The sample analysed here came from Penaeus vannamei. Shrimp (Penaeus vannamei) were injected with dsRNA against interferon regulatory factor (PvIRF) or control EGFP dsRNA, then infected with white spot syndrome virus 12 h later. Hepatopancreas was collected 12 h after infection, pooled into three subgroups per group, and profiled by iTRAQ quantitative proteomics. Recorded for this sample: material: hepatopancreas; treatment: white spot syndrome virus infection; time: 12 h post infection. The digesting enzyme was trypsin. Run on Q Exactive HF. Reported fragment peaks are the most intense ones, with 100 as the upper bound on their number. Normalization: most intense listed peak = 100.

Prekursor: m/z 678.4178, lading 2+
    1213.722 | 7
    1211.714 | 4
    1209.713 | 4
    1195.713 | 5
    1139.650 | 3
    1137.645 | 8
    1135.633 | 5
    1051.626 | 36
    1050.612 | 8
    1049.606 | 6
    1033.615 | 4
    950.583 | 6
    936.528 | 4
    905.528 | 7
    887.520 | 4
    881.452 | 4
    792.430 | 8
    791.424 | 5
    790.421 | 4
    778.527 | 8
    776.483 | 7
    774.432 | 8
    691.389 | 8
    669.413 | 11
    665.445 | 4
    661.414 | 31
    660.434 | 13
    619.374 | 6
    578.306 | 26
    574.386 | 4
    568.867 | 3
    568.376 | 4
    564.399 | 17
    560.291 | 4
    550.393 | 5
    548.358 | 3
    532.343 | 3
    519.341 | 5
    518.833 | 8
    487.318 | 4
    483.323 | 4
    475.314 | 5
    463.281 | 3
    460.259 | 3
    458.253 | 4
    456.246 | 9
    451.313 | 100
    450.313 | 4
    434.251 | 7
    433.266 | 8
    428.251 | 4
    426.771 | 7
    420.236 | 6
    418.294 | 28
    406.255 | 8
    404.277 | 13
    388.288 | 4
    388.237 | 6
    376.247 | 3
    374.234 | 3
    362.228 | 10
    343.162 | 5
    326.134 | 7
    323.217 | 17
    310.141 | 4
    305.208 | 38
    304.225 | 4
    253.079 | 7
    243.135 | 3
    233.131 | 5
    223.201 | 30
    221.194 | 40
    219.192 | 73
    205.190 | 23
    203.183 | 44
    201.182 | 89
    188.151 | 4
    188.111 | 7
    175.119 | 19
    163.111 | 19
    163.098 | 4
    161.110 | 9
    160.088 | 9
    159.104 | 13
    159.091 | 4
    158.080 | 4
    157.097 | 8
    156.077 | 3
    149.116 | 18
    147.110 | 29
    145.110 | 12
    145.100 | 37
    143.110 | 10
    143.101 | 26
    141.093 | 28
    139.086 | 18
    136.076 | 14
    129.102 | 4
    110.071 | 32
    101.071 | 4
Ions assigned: y1 +K(itraq8) (451.313); y2 +L (564.399); y3 +T (665.445); y4 +L (778.527); y6 +GD (950.583); b1 +(itraq8)-T (406.255); b2 +G (463.281); b3 +D (578.306); b4 +L (691.389); b5 +T (792.430); b6 +L (905.528); b3-H2O (560.291); b5-H2O (774.432); b6-H2O (887.520); parent-H2O++ (669.413); intact tag (305.208)
Likeliest peptide: (itraq8)-TGDLTLK(itraq8)
Probability correct: 99%
Modifications: an iTRAQ 8-plex tag on the N-terminus and an iTRAQ 8-plex tag on K7
Molecular formula: C46[13C]14H106N14[15N]2O18
Calculated monoisotopic mass: 1354.8281 Da
Precursor mass error: -5.2 ppm
Explained intensity: 20%
Cleavages seen: 6 of 6
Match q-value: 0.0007
Taxon: Penaeus vannamei
Neutral mass: 1354.821 Da